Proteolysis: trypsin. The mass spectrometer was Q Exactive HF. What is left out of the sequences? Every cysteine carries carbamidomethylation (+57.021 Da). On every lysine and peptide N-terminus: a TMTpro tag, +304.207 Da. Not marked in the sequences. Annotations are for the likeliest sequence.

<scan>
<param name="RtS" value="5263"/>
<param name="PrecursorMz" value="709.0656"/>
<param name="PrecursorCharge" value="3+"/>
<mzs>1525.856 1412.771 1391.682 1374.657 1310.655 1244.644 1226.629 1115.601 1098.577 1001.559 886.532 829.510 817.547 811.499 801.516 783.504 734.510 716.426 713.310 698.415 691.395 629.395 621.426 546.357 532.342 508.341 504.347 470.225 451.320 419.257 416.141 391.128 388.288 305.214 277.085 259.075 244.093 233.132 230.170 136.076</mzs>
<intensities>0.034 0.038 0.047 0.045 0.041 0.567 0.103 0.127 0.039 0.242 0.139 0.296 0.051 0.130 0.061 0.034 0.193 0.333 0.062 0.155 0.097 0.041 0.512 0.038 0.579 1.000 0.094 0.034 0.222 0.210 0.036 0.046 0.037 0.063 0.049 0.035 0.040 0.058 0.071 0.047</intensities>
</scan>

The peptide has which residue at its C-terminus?
K, that is, lysine.

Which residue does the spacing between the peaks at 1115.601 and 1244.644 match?
The gap equals 129.043 and corresponds to glutamate (E), which has a residue mass of 129.043.

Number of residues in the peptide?
14 amino acid residues.

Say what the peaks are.
451.320 [y1], 508.341 [y2], 621.426 [y3], 734.510 [y4], 419.257 [b1], 532.342 [b2], 629.395 [b3], 716.426 [b4], 829.510 [b5], 886.532 [b6], 1001.559 [b7], 1115.601 [b8], 1244.644 [b9], 1391.682 [b10], 817.547 [y5-CH4SO], 698.415 [b4-H2O], 811.499 [b5-H2O], 1098.577 [b8-NH3], 1226.629 [b9-H2O], 1374.657 [b10-NH3], 504.347 [a2], 801.516 [a5], 244.093 [internal NE], 259.075 [internal EM[Oxidation]-H2O], 277.085 [internal EM[Oxidation]], 391.128 [internal NEM[Oxidation]], 416.141 [internal GDNE], 470.225 [internal PSLGD], 305.214 [tag ion]

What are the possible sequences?
  NLPSLGDNEM[Oxidation]LIGK | 0.99

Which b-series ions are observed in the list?
b1, b2, b3, b4, b5, b6, b7, b8, b9 and b10.

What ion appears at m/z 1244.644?
m/z 1244.644 = b9; the first 9 residues (NLPSLGDNE), charge 1+.

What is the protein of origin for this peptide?
Solute carrier family 7, member 14 (Slc7a14, D3ZSU3), residues 485 to 498.